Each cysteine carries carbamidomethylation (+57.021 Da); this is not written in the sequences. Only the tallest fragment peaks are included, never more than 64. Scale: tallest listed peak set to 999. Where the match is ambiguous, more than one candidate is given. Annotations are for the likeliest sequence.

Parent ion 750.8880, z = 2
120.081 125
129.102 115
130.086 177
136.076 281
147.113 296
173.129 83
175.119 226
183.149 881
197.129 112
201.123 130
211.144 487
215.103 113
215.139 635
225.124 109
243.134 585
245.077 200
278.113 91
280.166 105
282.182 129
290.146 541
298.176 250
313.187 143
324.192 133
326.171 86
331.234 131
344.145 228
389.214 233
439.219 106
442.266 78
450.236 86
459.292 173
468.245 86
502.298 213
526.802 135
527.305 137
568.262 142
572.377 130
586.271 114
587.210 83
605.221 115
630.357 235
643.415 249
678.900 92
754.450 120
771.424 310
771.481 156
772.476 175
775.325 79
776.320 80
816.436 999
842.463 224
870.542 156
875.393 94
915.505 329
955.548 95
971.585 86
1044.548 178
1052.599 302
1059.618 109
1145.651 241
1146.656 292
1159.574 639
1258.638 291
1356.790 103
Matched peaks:
- y1, 175.119
- y2, 290.146
- y3, 389.214
- y4, 502.298
- y5, 630.357
- y6, 816.436
- y7, 915.505
- y8, 1044.548
- y9, 1159.574
- y10, 1258.638
- b2, 243.134
- b5, 586.271
- b2-H2O, 225.124
- b3-H2O, 324.192
- b4-H2O, 439.219
- b5-H2O, 568.262
- a2, 215.139
- int. VD, 215.103
- int. DE, 245.077
- int. VDE, 344.145
Possible sequences:
  ELVDEVWQIVN[Deamidated]R (prob. 99%)
PTMs: deamidation on N11
Elemental formula: C67H105N17O22
Monoisotopic mass: 1499.7620 Da
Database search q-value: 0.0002
Protein match: Carboxyl-terminal-processing protease (prc, P73458)
Protein's organism: Synechocystis sp.
Order taken from the database: E1-L2

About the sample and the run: The sample was obtained from Synechocystis sp. PCC 6803 substr. GT-I. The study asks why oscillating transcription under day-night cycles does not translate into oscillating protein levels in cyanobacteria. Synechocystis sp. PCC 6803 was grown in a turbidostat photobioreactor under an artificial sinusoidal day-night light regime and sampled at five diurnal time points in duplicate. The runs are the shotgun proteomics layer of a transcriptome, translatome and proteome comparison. Experimental condition: strain: PCC 6803 substrain GT-I; material: cells; medium: BG-11; setting: turbidostat photobioreactor, artificial day-night light regime, 7% CO2. The sample was digested using trypsin. Spectra were recorded on Q Exactive HF using HCD fragmentation.